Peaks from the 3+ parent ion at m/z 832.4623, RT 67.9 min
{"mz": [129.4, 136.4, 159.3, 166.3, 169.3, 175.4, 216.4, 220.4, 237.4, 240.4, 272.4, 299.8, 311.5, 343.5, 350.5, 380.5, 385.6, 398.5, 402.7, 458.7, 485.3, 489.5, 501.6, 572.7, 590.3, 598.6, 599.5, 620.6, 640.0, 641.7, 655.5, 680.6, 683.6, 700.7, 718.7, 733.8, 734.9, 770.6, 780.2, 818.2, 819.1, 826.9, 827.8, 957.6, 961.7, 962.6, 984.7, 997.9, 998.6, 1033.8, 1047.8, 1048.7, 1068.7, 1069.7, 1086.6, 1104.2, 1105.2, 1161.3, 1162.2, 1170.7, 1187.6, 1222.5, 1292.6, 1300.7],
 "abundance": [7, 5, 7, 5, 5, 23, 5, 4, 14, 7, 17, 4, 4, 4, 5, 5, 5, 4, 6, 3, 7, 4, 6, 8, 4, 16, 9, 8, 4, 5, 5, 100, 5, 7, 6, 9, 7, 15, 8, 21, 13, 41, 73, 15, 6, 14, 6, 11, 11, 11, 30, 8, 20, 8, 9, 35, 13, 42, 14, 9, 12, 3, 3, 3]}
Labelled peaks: 159.3 -> b2; 175.4 -> y1; 272.4 -> b3; 343.5 -> b4; 572.7 -> y5; 598.6 -> b11++; 718.7 -> y18+++; 780.2 -> y20+++; 826.9 -> parent-H2O+++; 957.6 -> y8; 962.6 -> b17++; 997.9 -> b18++; 1047.8 -> b19++; 1086.6 -> y9; 1104.2 -> b20++; 1161.3 -> b21++; 1170.7 -> y10-NH3; 1187.6 -> y10; 1300.7 -> y11
Proposed sequence: SALADVVRRLNITEEQQAVLNR [0.99]
Elemental formula: C105H183N35O35 | Precursor mass error: +1.4 ppm | Intensity explained: 39% | Bond coverage: 12 of 21 | Source protein: Echinoderm microtubule-associated protein-like 1 (Eml1, Q05BC3) | Location: 57-78 | Taxon: Mus musculus | Measured neutral mass: 2494.365 Da | Residues whose order the peaks leave open: S1-A2, D5-N11, E15-Q17

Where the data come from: The sample was taken from Mus musculus. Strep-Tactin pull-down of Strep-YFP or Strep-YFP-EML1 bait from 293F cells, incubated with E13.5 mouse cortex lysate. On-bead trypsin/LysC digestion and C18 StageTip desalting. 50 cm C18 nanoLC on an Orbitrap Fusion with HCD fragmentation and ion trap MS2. The sample: strain: Swiss; material: embryonic cerebral cortex lysate; time: embryonic day 13.5; extract: Strep-Tactin pull-down, on-bead tryptic digest. The digest was prepared with trypsin. For these measurements the instrument was Orbitrap Fusion and fragmentation was done by HCD. Fragment masses are of low resolution, good to about 0.5 m/z.